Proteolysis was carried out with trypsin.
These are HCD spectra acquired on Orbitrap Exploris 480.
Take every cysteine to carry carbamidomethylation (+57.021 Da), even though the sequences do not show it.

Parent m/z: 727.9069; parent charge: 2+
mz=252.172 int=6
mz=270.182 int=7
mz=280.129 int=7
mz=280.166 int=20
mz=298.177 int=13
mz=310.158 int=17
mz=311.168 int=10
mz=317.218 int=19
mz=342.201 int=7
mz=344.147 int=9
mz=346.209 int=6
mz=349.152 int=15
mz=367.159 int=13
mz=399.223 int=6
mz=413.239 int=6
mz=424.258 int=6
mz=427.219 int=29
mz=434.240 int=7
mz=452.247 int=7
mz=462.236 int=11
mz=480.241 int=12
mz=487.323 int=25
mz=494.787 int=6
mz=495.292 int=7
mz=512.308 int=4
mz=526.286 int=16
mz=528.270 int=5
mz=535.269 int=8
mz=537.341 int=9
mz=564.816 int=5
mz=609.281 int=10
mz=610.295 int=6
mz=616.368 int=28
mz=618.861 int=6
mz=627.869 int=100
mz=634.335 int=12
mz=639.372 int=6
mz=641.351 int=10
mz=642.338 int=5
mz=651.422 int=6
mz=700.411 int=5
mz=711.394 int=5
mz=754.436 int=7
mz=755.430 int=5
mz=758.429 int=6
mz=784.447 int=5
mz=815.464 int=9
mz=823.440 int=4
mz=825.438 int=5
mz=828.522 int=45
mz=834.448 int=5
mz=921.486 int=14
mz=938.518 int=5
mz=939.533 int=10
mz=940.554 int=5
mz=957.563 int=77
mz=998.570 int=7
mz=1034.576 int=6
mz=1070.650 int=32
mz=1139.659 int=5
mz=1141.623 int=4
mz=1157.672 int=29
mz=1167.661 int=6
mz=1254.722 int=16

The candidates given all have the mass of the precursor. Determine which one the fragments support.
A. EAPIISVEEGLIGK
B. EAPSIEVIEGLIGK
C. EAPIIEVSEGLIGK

B, sequence EAPSIEVIEGLIGK.

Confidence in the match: 99%
What each peak is: b3-H2O at 280.129, int. PSI-H2O at 280.166, int. PSI at 298.177, y3 at 317.218, int. IEV at 342.201, b4-H2O at 367.159, int. VIEG at 399.223, int. IEGL at 413.239, int. PSIE at 427.219, b5-H2O at 480.241, y5 at 487.323, int. PSIEV at 526.286, b6-H2O at 609.281, y6 at 616.368, y12-H2O++ at 618.861, y12++ at 627.869, int. PSIEVI at 639.372, y8 at 828.522, y9-H2O at 939.533, y9 at 957.563, y10 at 1070.650, y11-H2O at 1139.659, y11 at 1157.672, y12 at 1254.722